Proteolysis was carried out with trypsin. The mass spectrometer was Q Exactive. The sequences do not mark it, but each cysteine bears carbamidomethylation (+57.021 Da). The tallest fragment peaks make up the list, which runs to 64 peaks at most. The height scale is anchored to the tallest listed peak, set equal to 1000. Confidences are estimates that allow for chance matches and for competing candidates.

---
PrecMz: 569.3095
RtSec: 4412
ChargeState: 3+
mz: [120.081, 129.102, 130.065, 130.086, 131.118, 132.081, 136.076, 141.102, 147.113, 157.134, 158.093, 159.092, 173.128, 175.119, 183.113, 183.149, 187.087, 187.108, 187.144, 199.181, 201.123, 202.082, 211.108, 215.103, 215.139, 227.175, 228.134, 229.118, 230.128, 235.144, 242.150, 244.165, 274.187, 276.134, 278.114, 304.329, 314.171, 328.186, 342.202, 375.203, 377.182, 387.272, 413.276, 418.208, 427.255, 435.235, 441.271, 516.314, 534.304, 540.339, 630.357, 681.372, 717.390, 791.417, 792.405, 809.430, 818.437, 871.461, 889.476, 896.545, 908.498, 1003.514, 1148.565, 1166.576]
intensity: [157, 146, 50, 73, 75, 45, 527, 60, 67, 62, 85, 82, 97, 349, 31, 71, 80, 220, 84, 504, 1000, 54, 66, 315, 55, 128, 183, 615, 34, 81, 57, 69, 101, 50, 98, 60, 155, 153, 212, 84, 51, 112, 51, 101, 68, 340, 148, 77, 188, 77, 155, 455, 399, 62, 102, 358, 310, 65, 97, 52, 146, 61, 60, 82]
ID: IIDVVYNATSNELVR
Chance of being right: 99%
Next best: none
Calculated monoisotopic mass: 1704.9046 Da
Precursor mass error: +1.2 ppm
Bond coverage: 13 of 14
Order not shown by the fragments: none
Annotation:
y1	175.119
y2	274.187
y3	387.272
y4	516.314
y5	630.357
y6	717.390
y7	818.437
y8	889.476
y9	1003.514
y10	1166.576
b2	227.175
b3	342.202
b4	441.271
b5	540.339
y1-17	158.093
y10-18	1148.565
b8-17	871.461
a2	199.181
a4	413.276
internal DVV	314.171
internal IDV	328.186
internal VYN	377.182
internal IDVV	427.255
immonium Y	136.076